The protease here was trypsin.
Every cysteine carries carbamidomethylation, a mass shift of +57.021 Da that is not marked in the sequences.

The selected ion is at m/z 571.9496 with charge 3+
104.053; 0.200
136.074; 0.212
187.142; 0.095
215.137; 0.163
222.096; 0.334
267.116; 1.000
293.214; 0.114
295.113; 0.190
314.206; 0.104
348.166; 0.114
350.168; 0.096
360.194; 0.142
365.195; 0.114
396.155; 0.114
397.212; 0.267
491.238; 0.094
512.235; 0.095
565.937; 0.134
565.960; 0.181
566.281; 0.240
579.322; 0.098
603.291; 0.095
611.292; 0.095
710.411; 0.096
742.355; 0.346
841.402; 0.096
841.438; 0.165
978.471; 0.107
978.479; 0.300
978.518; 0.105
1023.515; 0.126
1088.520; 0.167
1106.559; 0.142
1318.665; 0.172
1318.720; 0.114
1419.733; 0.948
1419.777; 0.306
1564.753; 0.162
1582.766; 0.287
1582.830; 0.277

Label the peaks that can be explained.
- a(2), 267.12
- y(12), 1419.73
- y(6), 742.36
- y(13), 1582.77
- y(3), 397.21
- prec-NH3+++, 566.28
- immonium Y, 136.07
- immonium M, 104.05
- b(2), 295.11
- y(11), 1318.67
- y(9)-H2O, 1088.52
- TL internal, 215.14
- y(13)-H2O, 1564.75
- prec-H2O+++, 565.94
- b(3), 396.16
- y(8), 978.47
- TLV internal, 314.21
- y(7), 841.40
- TL-CO internal, 187.14
- y(4), 512.24
- y(10)++, 603.29
- y(5), 611.29
- b(4)-H2O, 491.24

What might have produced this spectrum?
MYTLVQHVMVDSYK (99%)

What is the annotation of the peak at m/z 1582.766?
m/z 1582.766 is assigned as y(13), that is, the last 13 residues (YTLVQHVMVDSYK), charge 1+.

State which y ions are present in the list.
y3, y4, y5, y6, y7, y8, y10, y11, y12 and y13.

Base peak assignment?
At m/z 267.116 the ion is a(2), which denotes the first 2 residues (MY), charge 1+, minus CO.